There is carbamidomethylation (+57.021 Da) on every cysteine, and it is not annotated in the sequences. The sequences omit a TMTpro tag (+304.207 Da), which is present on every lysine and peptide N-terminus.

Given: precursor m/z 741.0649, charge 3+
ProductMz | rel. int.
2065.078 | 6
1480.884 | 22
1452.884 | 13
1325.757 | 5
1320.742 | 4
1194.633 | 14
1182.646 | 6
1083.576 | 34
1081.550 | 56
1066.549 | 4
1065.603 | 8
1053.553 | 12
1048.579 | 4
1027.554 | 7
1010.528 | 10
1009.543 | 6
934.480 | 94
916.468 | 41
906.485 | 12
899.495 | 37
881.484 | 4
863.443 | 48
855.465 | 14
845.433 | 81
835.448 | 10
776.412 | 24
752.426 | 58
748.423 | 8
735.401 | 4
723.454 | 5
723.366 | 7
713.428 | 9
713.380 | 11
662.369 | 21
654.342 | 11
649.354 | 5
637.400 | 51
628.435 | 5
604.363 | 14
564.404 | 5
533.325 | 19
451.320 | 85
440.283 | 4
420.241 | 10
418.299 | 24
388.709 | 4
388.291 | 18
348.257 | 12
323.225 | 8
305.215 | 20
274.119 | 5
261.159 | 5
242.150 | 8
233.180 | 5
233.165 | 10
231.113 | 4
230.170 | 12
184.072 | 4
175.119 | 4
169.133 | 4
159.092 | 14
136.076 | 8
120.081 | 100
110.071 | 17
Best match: LDENSAFLQFN[Deamidated]WK
Assignment confidence: firm, 99%
Modifications: deamidation on N11
Theoretical neutral mass: 2220.1712 Da
Matched intensity: 73%
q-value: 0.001
Precursor neutral mass: 2220.173 Da
Ion assignments: 120.081 = imm(F); 159.092 = imm(W); 233.165 = int(FL-CO); 242.150 = int(LQ); 261.159 = int(FL); 305.215 = cleaved tag; 418.299 = b(1); 451.320 = y(1); 533.325 = b(2); 637.400 = y(2); 662.369 = b(3); 752.426 = y(3); 776.412 = b(4); 835.448 = a(5); 845.433 = b(5)-H2O; 863.443 = b(5); 881.484 = y(4)-H2O; 899.495 = y(4); 906.485 = a(6); 916.468 = b(6)-H2O; 934.480 = b(6); 1010.528 = y(5)-NH3; 1027.554 = y(5); 1053.553 = a(7); 1081.550 = b(7); 1194.633 = b(8)

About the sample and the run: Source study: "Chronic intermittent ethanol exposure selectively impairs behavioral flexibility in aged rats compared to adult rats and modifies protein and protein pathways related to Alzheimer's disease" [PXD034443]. Origin (species): Rattus norvegicus. The sample: material: hippocampus; time: young adult (8 weeks old at start); tmt mix: ethanol gavage and water gavage rats; fraction: 6. The peptides come from proteins digested with trypsin. Acquired on Q Exactive HF.